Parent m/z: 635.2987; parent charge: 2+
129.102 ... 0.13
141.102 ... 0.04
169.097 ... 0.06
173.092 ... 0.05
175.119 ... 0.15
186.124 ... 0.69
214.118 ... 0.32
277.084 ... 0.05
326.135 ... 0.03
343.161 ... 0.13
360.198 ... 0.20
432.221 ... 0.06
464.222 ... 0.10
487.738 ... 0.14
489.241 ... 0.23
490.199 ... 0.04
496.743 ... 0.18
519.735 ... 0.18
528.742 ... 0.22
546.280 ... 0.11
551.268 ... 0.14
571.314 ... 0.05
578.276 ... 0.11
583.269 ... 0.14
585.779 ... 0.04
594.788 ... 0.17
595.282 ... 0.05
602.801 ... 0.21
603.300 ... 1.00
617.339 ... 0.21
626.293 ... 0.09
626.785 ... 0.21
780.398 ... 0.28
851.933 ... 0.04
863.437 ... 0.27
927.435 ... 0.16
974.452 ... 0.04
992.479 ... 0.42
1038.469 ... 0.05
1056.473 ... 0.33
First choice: NVEM[Oxidation]YKEGQR (confident)
Mods: oxidation on M4; Chemical formula: C52H84N16O19S; Intensity explained: 82%
Peak annotations: parent-CH4SO++ at 603.300, a2 at 186.124, y8-CH4SO at 992.479, y8 at 1056.473, b2 at 214.118, y6 at 780.398, y7-CH4SO at 863.437, y4 at 489.241, y8++ at 528.742, parent-NH3++ at 626.785, y5 at 617.339, y3 at 360.198, y8-CH4SO++ at 496.743, y8-H2O++ at 519.735, y7 at 927.435, y1 at 175.119, b3 at 343.161, y9++ at 578.276, y9-CH4SO++ at 546.280, y7++ at 464.222, parent-H2O++ at 626.293, y7-CH4SO++ at 432.221, EM[Oxidation] internal at 277.084, y8-H2O at 1038.469, b4 at 490.199, b3-NH3 at 326.135

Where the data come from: Proteins were proteolysed with trypsin. Fragmented using HCD.